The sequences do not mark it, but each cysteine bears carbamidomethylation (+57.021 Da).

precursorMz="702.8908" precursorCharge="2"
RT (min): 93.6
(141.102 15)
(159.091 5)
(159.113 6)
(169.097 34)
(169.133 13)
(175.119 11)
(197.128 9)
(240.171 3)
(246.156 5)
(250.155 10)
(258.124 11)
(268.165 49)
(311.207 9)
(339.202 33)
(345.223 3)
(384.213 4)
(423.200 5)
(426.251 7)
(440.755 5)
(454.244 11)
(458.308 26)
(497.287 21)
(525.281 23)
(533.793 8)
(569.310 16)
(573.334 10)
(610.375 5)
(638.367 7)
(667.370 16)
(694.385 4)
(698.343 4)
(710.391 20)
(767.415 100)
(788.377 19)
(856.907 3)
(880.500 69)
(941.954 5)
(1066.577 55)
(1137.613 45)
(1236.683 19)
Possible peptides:
1. APVAWIGHDLVAR (confidence 0.99)
Molecular formula: C65H101N19O16 | Calculated mass: 1403.7674 Da | Matched intensity: 93% | Backbone bonds with an ion: 12 of 12 | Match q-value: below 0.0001 | Precursor neutral mass: 1403.767 Da | Order not fixed by the main ion series: none
Peaks accounted for: 767.415 -> y7; 880.500 -> y8; 1066.577 -> y9; 268.165 -> b3; 1137.613 -> y10; 169.097 -> b2; 339.202 -> b4; 458.308 -> y4; 525.281 -> b5; 497.287 -> a5; 710.391 -> y6; 1236.683 -> y11; 667.370 -> y12^2; 569.310 -> y10^2; 141.102 -> a2; 169.133 -> internal-PV-28; 175.119 -> y1; 454.244 -> internal-PVAW; 258.124 -> internal-AW; 573.334 -> y5; 250.155 -> b3-18; 197.128 -> internal-PV; 311.207 -> a4; 533.793 -> y9^2; 638.367 -> b6; 423.200 -> internal-IGHD; 159.091 -> immonium W; 440.755 -> y8^2; 246.156 -> y2; 384.213 -> y7^2; 345.223 -> y3; 240.171 -> a3

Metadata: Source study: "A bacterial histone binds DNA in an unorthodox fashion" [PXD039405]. Recorded for this sample: organism: Bdellovibrio bacteriovorus; material: cells; extract: whole cell extract; method: Q Exactive, HCD, 120 min gradient. Protease used: trypsin. Fragmentation by HCD.